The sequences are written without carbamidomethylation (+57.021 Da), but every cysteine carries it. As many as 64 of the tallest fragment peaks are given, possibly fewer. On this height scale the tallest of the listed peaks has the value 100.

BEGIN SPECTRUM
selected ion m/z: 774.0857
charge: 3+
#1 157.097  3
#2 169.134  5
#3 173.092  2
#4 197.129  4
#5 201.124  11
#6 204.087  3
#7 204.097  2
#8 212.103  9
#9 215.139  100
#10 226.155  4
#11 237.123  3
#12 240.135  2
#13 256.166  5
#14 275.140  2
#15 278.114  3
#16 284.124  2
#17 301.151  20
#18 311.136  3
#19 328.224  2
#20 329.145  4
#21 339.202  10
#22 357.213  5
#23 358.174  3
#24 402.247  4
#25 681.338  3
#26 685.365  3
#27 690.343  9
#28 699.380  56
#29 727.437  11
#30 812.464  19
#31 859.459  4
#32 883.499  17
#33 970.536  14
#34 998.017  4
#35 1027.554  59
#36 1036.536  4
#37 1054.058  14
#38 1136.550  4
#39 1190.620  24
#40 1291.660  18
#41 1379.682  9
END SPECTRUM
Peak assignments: {"a2": 173.092, "y2-H2O": 197.129, "y2": 215.139, "a3": 301.151, "b3-H2O": 311.136, "y3": 328.224, "b3": 329.145, "b13-H2O++": 681.338, "b13++": 690.343, "b16++": 859.459, "b11": 1136.550, "b13": 1379.682}
Interpretation: EAQKSSSIASFKDPKISTSLPV
Certainty: 90%
Alternative assignments: none
PTMs: none; Chemical formula: C102H170N26O35; Monoisotopic mass: 2319.2322 Da; Error: +1.3 ppm; Share of listed intensity explained: 34%; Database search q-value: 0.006; Species: Mus musculus; Neutral mass: 2319.235 Da

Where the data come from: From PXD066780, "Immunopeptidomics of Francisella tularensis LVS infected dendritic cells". The experiment did not involve protease digestion of the sample. The mass spectrometer used for acquisition was Q Exactive.